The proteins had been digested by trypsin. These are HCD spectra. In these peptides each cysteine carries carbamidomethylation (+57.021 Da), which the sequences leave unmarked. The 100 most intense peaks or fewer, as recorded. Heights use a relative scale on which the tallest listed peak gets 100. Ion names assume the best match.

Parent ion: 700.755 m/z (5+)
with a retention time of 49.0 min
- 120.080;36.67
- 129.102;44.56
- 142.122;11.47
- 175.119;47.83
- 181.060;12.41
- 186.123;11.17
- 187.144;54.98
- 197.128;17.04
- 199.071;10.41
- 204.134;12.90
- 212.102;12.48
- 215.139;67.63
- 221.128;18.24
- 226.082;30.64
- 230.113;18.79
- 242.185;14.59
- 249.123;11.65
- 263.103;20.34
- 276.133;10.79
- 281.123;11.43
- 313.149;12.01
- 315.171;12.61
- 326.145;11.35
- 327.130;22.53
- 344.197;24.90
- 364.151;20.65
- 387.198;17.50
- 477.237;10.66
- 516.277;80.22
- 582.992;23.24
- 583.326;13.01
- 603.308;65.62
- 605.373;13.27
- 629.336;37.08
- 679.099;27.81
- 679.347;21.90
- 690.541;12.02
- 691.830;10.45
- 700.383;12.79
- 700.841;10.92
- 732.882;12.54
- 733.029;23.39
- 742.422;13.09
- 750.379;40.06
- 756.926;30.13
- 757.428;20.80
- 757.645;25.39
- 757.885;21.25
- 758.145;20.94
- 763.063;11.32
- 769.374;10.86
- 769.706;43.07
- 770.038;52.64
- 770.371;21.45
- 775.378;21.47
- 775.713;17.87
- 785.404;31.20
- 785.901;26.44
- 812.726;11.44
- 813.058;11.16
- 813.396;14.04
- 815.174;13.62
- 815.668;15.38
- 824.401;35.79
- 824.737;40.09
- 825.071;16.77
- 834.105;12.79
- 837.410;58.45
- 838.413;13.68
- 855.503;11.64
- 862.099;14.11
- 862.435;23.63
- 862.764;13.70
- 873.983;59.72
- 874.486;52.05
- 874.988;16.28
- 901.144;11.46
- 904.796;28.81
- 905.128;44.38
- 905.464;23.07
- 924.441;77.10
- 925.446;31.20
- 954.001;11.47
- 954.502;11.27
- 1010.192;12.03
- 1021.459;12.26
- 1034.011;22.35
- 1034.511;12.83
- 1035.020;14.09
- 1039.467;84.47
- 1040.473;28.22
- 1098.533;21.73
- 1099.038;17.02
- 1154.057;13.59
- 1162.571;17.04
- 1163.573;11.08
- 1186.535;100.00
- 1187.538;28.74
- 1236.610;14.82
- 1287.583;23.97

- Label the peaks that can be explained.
  120.080 imm. F | 175.119 y1+ | 226.082 b2-H2O+ | 315.171 y6++ | 326.145 int HST | 327.130 b3-H2O+ | 387.198 y3+ | 582.992 y16+++ | 583.326 y16+++ M+1 | 605.373 y11++ | 629.336 y6+ | 742.422 y7+ | 756.926 y14++ | 757.428 y14++ M+1 | 775.378 y20+++ | 775.713 y20+++ M+1 | 824.401 y21+++ | 824.737 y21+++ M+1 | 825.071 y21+++ M+2 | 855.503 y8+ | 862.099 y22+++ | 862.435 y22+++ M+1 | 862.764 y22+++ M+2 | 873.983 y16++ | 874.486 y16++ M+1 | 874.988 y16++ M+2 | 904.796 y23+++ | 905.128 y23+++ M+1 | 905.464 y23+++ M+2 | 954.001 y17++ | 954.502 y17++ M+1 | 1034.011 y18++ | 1034.511 y18++ M+1 | 1035.020 y18++ M+2 | 1098.533 y19++ | 1099.038 y19++ M+1 | 1154.057 y20-NH3++ | 1162.571 y20++

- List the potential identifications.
  ENTQTTIKLFQECCPHSTDRVVLIGGKPDR
Match confidence: 0.99

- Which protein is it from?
  Heterogeneous nuclear ribonucleoprotein K (HNRNPK, P61978), residues 172 to 201.

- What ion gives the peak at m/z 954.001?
  The ion y17++ accounts for m/z 954.001: the last 17 residues (CPHSTDRVVLIGGKPDR), charge 2+.

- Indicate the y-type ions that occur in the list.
  y1, y3, y6, y7, y8, y11, y14, y16, y17, y18, y19, y20, y21, y22 and y23.